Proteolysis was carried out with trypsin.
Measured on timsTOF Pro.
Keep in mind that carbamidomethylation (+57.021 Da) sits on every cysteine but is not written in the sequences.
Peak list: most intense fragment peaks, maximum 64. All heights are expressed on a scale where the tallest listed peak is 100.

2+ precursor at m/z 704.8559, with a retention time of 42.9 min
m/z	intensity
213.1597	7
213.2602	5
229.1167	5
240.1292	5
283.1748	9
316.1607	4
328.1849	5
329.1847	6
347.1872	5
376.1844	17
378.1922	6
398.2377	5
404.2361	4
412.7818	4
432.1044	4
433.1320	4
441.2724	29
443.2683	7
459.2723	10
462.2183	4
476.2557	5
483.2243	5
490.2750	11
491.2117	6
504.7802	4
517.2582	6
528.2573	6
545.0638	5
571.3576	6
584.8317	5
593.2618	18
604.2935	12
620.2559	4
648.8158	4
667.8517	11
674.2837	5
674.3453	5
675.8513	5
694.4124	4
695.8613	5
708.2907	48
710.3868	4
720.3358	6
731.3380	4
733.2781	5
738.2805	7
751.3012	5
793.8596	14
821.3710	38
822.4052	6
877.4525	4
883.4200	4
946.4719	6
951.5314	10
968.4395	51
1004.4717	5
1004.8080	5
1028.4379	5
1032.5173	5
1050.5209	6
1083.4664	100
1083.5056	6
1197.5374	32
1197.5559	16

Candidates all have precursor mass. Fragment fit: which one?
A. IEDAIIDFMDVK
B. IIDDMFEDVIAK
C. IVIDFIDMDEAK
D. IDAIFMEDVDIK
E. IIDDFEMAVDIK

IVIDFIDMDEAK, labeled C. The b and y ion matches total 0 for A, 0 for B, 9 for C, 1 for D and 1 for E.

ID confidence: 99%
Matched peaks: y3 (347.1872), y4 (462.2183), y5 (593.2618), y6 (708.2907), y7 (821.3710), y8 (968.4395), y9 (1083.4664), b2 (213.1597), b4 (441.2724), y3-H2O (329.1847), precursor-H2O^2 (695.8613), internal ID (229.1167), internal VID (328.1849), internal IDF (376.1844), internal DFID (491.2117)